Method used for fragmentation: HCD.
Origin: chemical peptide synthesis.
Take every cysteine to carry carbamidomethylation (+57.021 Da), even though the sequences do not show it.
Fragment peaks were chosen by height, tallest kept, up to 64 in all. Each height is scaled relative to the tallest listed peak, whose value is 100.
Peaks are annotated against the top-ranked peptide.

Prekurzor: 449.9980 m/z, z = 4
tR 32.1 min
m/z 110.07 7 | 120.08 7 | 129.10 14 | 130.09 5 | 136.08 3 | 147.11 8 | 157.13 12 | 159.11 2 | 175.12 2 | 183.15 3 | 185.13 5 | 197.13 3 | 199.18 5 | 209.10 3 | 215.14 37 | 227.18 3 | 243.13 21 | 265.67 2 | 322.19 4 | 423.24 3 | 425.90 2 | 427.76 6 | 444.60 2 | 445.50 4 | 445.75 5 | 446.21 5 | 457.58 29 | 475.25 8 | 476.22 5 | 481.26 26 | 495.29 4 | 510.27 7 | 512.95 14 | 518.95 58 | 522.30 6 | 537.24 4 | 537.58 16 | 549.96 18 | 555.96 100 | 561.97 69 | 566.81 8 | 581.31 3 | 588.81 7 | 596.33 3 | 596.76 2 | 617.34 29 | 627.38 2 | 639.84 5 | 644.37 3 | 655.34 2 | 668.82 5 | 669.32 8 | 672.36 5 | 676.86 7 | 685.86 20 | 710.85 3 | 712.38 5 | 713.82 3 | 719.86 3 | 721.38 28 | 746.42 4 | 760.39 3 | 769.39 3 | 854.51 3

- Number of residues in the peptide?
  A total of 15 residues.

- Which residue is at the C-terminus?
  Lysine, symbol K.

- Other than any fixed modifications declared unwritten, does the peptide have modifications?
  No, none to report.

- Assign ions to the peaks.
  [(110.07, "Imm-H"), (129.10, "y1-H2O"), (130.09, "y1-NH3"), (147.11, "y1"), (157.13, "int(IA-CO)"), (185.13, "int(IA)"), (209.10, "int(AH)"), (215.14, "a2"), (243.13, "b2"), (265.67, "y4^2+"), (322.19, "int(IAH)"), (423.24, "int(IAHT)"), (445.50, "prec-H2O^4+"), (445.75, "prec-NH3^4+"), (457.58, "y11^3+"), (475.25, "b12^3+"), (481.26, "y12^3+"), (510.27, "y8^2+"), (518.95, "y13^3+"), (561.97, "y14^3+"), (566.81, "y9^2+"), (617.34, "y10^2+"), (676.86, "y11-H2O^2+"), (685.86, "y11^2+"), (712.38, "b12^2+"), (721.38, "y12^2+"), (746.42, "y6")]

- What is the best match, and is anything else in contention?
  IEIAHTLCLSERQVK
Conf.: 99%

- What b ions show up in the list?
  b2 and b12.

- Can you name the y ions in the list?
  y1, y4, y6, y8, y9, y10, y11, y12, y13 and y14.

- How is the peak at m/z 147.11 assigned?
  mz=147.11; ion=y1; description=the last residue (K), charge 1+

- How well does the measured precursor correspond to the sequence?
  That is an error of +0.8 ppm, since the calculated m/z is 449.9976.